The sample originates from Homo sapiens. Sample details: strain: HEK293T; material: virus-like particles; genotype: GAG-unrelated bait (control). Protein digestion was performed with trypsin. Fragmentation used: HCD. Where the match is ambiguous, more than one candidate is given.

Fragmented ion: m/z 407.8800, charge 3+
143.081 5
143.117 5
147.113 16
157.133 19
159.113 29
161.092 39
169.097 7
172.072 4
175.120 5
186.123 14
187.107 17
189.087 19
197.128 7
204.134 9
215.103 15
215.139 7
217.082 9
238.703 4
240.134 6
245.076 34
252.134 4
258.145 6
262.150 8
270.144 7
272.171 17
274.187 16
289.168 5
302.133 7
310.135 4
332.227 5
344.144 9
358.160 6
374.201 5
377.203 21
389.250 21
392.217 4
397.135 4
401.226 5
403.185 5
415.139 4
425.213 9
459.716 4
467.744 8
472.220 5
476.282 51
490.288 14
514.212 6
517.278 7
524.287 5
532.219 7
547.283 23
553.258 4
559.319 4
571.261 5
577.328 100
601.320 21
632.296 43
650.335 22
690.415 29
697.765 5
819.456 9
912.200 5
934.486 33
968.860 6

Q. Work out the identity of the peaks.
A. 147.113 y(1), 204.134 y(2), 332.227 y(3), 389.250 y(4), 476.282 y(5), 577.328 y(6), 289.168 y(6)²⁺, 690.415 y(7), 819.456 y(8), 934.486 y(9), 467.744 y(9)²⁺, 517.278 y(10)²⁺, 374.201 y(11)³⁺, 189.087 b(2), 403.185 b(4), 532.219 b(5), 186.123 y(2)-H2O, 187.107 y(2)-NH3, 559.319 y(6)-H2O, 401.226 y(8)-H2O²⁺, 270.144 b(3)-H2O, 514.212 b(5)-H2O, 161.092 a(2), 197.128 internal IT-H2O, 215.103 internal VD, 215.139 internal IT, 217.082 internal DE-CO, 245.076 internal DE, 302.133 internal SVD, 344.144 internal VDE, 358.160 internal DEI

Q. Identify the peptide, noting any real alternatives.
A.
1. TSVDEITSGKGK (90%)